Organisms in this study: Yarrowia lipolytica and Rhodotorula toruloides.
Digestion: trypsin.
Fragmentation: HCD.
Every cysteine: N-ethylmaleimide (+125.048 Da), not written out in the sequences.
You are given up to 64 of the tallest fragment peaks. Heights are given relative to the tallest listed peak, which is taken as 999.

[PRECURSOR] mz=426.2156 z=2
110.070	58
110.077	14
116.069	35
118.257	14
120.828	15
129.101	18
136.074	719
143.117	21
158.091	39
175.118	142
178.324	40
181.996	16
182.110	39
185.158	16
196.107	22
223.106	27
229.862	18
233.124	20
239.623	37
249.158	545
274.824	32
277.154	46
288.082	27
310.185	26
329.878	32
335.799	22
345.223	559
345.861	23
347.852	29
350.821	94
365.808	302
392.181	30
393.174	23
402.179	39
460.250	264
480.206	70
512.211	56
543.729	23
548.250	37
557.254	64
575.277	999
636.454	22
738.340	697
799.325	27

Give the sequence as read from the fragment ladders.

The precursor appears at m/z 426.2156 with charge 2+; its neutral mass is 850.417 Da.

y series from the C-terminal end, starting value H2O + H+ (19.018):
y1 175.118: +156.100 = R
y3 345.223: +170.105 = a gap (could be A + V, or G + L/I, in either order)
y4 460.250: +115.027 = D
y5 575.277: +115.027 = D
y6 738.340: +163.063 = Y
Delta mass, final y ion to intact peptide (MH+): 113.08 = L/I

b ions in order from the N-terminus, measured from a proton (1.007):
b2 277.154: +276.147 = a gap (could be L/I + Y, in either order)
b3 392.181: +115.027 = D

Reading, N- to C-terminus: LYDD[170.105]R (unresolved stretches are given as masses). L = Leu or Ile.

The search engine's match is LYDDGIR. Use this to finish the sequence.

170.105 = GI (calculated 170.106)
The whole peptide comes to 850.418 Da, against 850.417 measured.

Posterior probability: 0.98
Peak annotations: Imm-Y 136.074, y1-NH3 158.091, y1 175.118, a2 249.158, b2 277.154, int. DDG 288.082, y3 345.223, b3 392.181, y4 460.250, y5 575.277, y6 738.340